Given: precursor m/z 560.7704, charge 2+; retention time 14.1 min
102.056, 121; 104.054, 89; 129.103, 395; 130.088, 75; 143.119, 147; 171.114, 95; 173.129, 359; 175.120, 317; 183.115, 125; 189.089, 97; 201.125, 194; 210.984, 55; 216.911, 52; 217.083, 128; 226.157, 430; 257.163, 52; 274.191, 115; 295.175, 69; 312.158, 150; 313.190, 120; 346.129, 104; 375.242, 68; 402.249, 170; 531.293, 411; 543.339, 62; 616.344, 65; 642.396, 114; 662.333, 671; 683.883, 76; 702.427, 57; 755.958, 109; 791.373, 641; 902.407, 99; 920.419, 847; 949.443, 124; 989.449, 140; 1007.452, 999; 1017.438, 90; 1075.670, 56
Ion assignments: {"1007.452": "y8", "920.419": "y7", "662.333": "y5", "791.373": "y6", "531.293": "y4", "173.129": "a2", "175.120": "y1", "201.125": "b2", "402.249": "y3", "312.158": "b3-H2O", "989.449": "y8-H2O", "217.083": "SE internal", "183.115": "b2-H2O", "102.056": "E immonium", "274.191": "y2", "346.129": "SEE internal", "902.407": "y7-H2O", "189.089": "SE-CO internal", "104.054": "M immonium", "257.163": "y2-NH3"}
Top hit: LSEEMEQVR - very strong, 99%
PTMs: none; Monoisotopic mass: 1119.5230 Da; Share of listed intensity explained: 72%; Backbone bonds with an ion: 8 of 8; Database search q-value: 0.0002; Protein: Transcriptional regulator (C3Y92_05425, A0A4P6HHV6); Position in protein: 428-436; Measured neutral mass: 1119.526 Da; Residues whose order the peaks leave open: none

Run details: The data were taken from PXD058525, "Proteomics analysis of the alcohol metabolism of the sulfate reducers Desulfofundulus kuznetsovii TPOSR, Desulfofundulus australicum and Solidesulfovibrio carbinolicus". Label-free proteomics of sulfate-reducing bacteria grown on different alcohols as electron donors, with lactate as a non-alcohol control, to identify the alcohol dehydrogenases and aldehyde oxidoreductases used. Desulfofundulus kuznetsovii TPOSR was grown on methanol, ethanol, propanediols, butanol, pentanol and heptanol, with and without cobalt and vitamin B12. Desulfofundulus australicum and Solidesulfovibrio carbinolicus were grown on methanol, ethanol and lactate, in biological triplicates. Experimental condition: material: cells; genotype: wild type; treatment: electron donor: ethanol; dose: 20 mM; medium: sulfate basal medium with cobalt and vitamin B12; time: mid-exponential phase. Digestion enzyme: trypsin. Instrument: Orbitrap Exploris 480; fragmentation: HCD.